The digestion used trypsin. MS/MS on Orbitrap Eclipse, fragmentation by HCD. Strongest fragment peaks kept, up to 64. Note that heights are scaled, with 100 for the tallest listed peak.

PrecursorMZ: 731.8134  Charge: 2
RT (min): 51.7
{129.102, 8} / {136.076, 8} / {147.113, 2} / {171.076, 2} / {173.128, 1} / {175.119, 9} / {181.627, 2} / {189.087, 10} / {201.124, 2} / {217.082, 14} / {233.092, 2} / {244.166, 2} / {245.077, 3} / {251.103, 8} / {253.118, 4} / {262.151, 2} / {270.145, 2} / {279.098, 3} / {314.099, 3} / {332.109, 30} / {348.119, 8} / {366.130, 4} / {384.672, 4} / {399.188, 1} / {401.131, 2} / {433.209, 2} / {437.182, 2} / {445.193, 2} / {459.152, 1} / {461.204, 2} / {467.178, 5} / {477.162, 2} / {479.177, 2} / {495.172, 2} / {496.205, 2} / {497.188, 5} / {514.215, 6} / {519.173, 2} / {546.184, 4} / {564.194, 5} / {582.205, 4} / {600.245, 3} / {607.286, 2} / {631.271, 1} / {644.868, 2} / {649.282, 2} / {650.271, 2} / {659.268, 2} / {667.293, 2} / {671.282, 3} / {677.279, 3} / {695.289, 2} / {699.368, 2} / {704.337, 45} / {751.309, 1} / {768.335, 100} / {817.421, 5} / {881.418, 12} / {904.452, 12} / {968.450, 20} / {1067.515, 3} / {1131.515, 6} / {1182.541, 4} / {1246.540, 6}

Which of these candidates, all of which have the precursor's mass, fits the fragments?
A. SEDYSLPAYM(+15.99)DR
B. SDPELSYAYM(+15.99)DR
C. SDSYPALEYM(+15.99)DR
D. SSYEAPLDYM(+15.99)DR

The answer is A. Totals of matched b and y ions: 15 for A, 4 for B, 3 for C and 4 for D.

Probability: 99%
Ions assigned: y1 (175.119), y3 (437.182), y4 (600.245), y5 (671.282), y6 (768.335), y6^2 (384.672), y7 (881.418), y8 (968.450), y9 (1131.515), y10 (1246.540), b2 (217.082), b3 (332.109), b4 (495.172), b5 (582.205), b6 (695.289), y5-CH4SO (607.286), y6-CH4SO (704.337), y6-NH3 (751.309), y7-CH4SO (817.421), y8-CH4SO (904.452), y9-CH4SO (1067.515), y10-CH4SO (1182.541), b3-H2O (314.099), b4-H2O (477.162), b5-H2O (564.194), b6-H2O (677.279), a2 (189.087), a4 (467.178), a6 (667.293), internal-SL-CO (173.128), internal-SL (201.124), internal-YS-H2O (233.092), internal-ED (245.077), internal-YS (251.103), internal-DY (279.098), internal-DYS-H2O (348.119), internal-DYS (366.130), immonium Y (136.076)